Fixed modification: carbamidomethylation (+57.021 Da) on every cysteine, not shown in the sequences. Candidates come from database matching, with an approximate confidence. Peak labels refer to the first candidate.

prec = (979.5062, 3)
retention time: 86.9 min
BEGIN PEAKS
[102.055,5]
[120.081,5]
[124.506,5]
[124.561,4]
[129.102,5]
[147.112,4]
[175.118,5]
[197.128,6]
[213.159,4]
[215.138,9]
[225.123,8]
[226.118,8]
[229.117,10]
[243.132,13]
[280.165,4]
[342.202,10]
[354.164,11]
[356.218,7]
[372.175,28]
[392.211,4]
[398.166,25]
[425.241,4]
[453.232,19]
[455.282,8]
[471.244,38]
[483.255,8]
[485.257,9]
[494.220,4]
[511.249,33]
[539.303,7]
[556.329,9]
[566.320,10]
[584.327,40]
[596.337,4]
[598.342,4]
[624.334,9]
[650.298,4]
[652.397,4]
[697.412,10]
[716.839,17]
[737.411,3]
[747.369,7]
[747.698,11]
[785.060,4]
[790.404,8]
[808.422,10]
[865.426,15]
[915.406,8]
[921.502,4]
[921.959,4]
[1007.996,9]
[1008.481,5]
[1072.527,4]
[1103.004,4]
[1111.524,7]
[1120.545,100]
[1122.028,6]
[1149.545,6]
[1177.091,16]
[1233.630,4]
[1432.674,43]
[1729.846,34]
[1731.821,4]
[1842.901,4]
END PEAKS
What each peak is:
147.112	y1 +K
392.211	y4 +ASS
650.298	y6 +EE
1149.545	y10
1432.674	y13 +PAD
716.839	y13^2+
1729.846	y16 +PSI
865.426	y16^2+
921.959	y17^2+ +I
1007.996	y19^2+ +GD
1120.545	y21^2+ +PQ
1177.091	y22^2+ +L
1233.630	y23^2+ +I
243.132	b2 +EL
372.175	b3 +E
471.244	b4 +V
584.327	b5 +I
697.412	b6 +L
129.102	y1-18
225.123	b2-18
354.164	b3-18
453.232	b4-18
566.320	b5-18
102.055	a1
215.138	a2
556.329	a5
213.159	internal VI
226.118	internal PQ
229.117	internal EV
342.202	internal LEV
398.166	internal PQGD
455.282	internal LEVI
511.249	internal PQGDI
Candidate peptides:
1) ELEVILPQGDIPSIPADEEIKEEASSK (confidence 99%)
Mods: none; Calculated mass: 2935.4914 Da; Mass error: +1.8 ppm; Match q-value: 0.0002; Protein: Uncharacterized protein (MARPO_0081s0068, A0A2R6WKH0); Protein positions: 3348-3374; Protein's organism: Marchantia polymorpha; Order not shown by the fragments: E1-L2, P7-Q8, G9-D10, P12-I14, P15-D17, E18-K21, A24-S26

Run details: The sample derives from Marchantia polymorpha. The sample: run type: fraction series; material: thallus with rhizoids; pooled conditions: Tak-1, Tak-2, Mpfer-1, Mpmri-1; extract: strong cation exchange fractionation; fraction: SCX fraction 6. Digestion: trypsin. MS instrument: Q Exactive Plus | fragmentation: HCD.